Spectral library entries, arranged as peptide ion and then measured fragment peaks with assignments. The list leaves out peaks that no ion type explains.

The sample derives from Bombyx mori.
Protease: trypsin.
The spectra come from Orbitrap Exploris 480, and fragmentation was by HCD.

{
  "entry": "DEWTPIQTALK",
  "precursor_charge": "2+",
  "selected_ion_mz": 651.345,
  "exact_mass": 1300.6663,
  "m_z": [159.09, 770.48, 871.53, 217.08, 245.08, 147.11, 339.20, 385.74, 432.28, 511.29, 560.34, 431.16, 288.13, 183.15, 1057.61, 260.14, 532.20, 440.25, 624.37, 260.20, 673.43, 543.32, 331.24, 211.14, 752.47, 230.12, 542.33, 414.23, 301.15],
  "I": [100, 71, 25, 22, 20, 12, 11, 10, 10, 9, 9, 9, 7, 6, 6, 6, 6, 6, 5, 5, 5, 4, 3, 3, 3, 2, 2, 2, 2],
  "annotation": ["imm(W)", "y7", "y8", "a2", "b2", "y1", "internal PIQ", "y7^2", "y4", "internal PIQTA", "y5", "b3", "internal WT", "internal PI-CO", "y9", "internal WT-CO", "b4", "internal TPIQ", "internal PIQTAL", "y2", "y6", "y5-NH3", "y3", "internal PI", "y7-H2O", "internal QT", "y5-H2O", "internal IQTA", "internal QTA"]
}
Match probability: 0.90

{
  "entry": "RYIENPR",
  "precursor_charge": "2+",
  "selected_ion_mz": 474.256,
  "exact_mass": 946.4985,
  "m_z": [136.08, 175.12, 255.15, 112.09, 102.06, 272.17, 676.34, 562.30, 157.11, 158.09, 386.21, 791.41, 628.34, 659.32, 369.18],
  "I": [100, 64, 43, 33, 20, 17, 17, 15, 14, 12, 11, 10, 10, 9, 8],
  "annotation": ["imm(Y)", "y1", "y2-NH3", "imm(R-NH3)", "imm(E)", "y2", "b5", "b4", "y1-H2O", "y1-NH3", "y3", "y6", "y5", "b5-NH3", "y3-NH3"]
}
Match probability: 0.99

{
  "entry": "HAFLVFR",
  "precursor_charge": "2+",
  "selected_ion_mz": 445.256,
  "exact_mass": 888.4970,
  "m_z": [110.07, 752.45, 120.08, 681.41, 209.10, 175.12, 181.11, 322.19, 305.16, 158.09, 534.34, 261.16, 338.16, 332.20, 112.09, 421.25, 219.11, 356.17],
  "I": [100, 36, 36, 32, 27, 26, 23, 18, 10, 8, 6, 5, 5, 5, 3, 3, 3, 3],
  "annotation": ["imm(H)", "y6", "imm(F)", "y5", "b2", "y1", "a2", "y2", "y2-NH3", "y1-NH3", "y4", "internal FL", "b3-H2O", "internal AFL", "imm(R-NH3)", "y3", "internal AF", "b3"]
}
Match probability: 0.99